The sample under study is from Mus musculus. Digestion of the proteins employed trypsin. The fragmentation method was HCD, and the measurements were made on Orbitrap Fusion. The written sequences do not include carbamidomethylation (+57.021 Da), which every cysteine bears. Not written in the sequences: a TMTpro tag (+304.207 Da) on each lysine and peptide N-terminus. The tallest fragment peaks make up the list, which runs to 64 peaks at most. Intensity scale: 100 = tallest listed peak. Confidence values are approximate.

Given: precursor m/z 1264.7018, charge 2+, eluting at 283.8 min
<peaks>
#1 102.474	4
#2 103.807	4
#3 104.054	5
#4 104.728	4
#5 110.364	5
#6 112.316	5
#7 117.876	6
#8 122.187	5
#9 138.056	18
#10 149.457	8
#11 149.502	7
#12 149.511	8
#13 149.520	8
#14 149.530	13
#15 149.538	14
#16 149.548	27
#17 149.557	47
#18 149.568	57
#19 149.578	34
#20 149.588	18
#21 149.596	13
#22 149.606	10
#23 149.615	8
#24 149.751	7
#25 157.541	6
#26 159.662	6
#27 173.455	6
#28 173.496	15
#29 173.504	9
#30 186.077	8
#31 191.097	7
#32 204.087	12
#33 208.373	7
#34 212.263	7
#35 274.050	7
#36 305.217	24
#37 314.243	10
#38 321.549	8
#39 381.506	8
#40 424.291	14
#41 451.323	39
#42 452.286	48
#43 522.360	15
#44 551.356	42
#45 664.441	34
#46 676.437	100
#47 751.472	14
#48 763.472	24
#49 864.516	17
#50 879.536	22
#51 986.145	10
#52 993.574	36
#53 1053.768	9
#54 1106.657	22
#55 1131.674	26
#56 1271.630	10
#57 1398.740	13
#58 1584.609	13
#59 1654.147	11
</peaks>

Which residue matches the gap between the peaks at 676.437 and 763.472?
That is a gap of 87.035, so it matches serine (S) (residue mass 87.032).

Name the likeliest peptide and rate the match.
FVLSGANIMCPGLTSPGAK (almost certain, 99%)

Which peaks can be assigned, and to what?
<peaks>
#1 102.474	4 [?]
#2 103.807	4 [?]
#3 104.054	5 [imm. M]
#4 104.728	4 [?]
#5 110.364	5 [?]
#6 112.316	5 [?]
#7 117.876	6 [?]
#8 122.187	5 [?]
#9 138.056	18 [?]
#10 149.457	8 [?]
#11 149.502	7 [?]
#12 149.511	8 [?]
#13 149.520	8 [?]
#14 149.530	13 [?]
#15 149.538	14 [?]
#16 149.548	27 [?]
#17 149.557	47 [?]
#18 149.568	57 [?]
#19 149.578	34 [?]
#20 149.588	18 [?]
#21 149.596	13 [?]
#22 149.606	10 [?]
#23 149.615	8 [?]
#24 149.751	7 [?]
#25 157.541	6 [?]
#26 159.662	6 [?]
#27 173.455	6 [?]
#28 173.496	15 [?]
#29 173.504	9 [?]
#30 186.077	8 [?]
#31 191.097	7 [?]
#32 204.087	12 [?]
#33 208.373	7 [?]
#34 212.263	7 [?]
#35 274.050	7 [?]
#36 305.217	24 [tag ion]
#37 314.243	10 [?]
#38 321.549	8 [?]
#39 381.506	8 [?]
#40 424.291	14 [a1]
#41 451.323	39 [y1]
#42 452.286	48 [b1]
#43 522.360	15 [y2]
#44 551.356	42 [b2]
#45 664.441	34 [b3]
#46 676.437	100 [y4]
#47 751.472	14 [b4]
#48 763.472	24 [y5]
#49 864.516	17 [y6]
#50 879.536	22 [b6]
#51 986.145	10 [?]
#52 993.574	36 [b7]
#53 1053.768	9 [?]
#54 1106.657	22 [b8]
#55 1131.674	26 [y9]
#56 1271.630	10 [?]
#57 1398.740	13 [?]
#58 1584.609	13 [?]
#59 1654.147	11 [?]
</peaks>

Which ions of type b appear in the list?
b1, b2, b3, b4, b6, b7 and b8.

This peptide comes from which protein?
Malignant T-cell-amplified sequence 1 (Mcts1, Q9DB27), residues 104 to 122 (not unique: other genes encoding it, 1).